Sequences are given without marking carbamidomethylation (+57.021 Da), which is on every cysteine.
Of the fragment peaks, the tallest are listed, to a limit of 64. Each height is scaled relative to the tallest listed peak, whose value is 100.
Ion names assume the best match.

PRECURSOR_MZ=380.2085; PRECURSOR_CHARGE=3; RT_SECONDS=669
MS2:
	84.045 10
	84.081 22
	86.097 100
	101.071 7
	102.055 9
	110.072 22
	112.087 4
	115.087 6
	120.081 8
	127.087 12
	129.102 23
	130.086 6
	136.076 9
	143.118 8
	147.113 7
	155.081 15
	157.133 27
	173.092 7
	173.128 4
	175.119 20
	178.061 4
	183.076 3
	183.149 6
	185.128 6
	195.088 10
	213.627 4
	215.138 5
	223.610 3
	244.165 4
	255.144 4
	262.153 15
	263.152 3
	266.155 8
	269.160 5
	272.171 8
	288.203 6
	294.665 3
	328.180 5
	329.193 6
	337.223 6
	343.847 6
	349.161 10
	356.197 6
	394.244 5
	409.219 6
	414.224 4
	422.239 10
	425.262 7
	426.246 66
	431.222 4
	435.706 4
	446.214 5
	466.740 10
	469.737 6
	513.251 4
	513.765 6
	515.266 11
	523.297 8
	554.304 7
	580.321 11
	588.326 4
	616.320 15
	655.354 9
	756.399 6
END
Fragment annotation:
m/z 86.097: L/I immonium
m/z 426.246: y4
m/z 110.072: H immonium
m/z 175.119: y1
m/z 616.320: b7
m/z 262.153: y5 2+
m/z 155.081: int. PG
m/z 127.087: int. PG-CO
m/z 580.321: y6
m/z 422.239: int. PGPIG
m/z 349.161: b4
m/z 195.088: b2
m/z 523.297: y5
m/z 272.171: y2
m/z 329.193: y3
m/z 409.219: y4-NH3
m/z 446.214: b5
m/z 588.326: a7
m/z 213.627: y4 2+
m/z 255.144: y2-NH3
m/z 112.087: R-NH3 immonium
m/z 223.610: b5 2+
Interpretation: GHPGPIGPPGPR [99%]
Modified residues: none
Calculated monoisotopic mass: 1137.6043 Da
Protein: Collagen alpha-1(III) chain (COL3A1, P02461)
Taxon: Homo sapiens
Residues whose order the peaks leave open: G1-H2, P3-G4

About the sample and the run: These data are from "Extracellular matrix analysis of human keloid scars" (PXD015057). organism=Homo sapiens. Sample details: material: dermis (de-epithelialized skin); extract: 0.5 M sodium chloride (loosely bound ECM fraction). The peptides come from proteins digested with trypsin. Spectra from Q Exactive.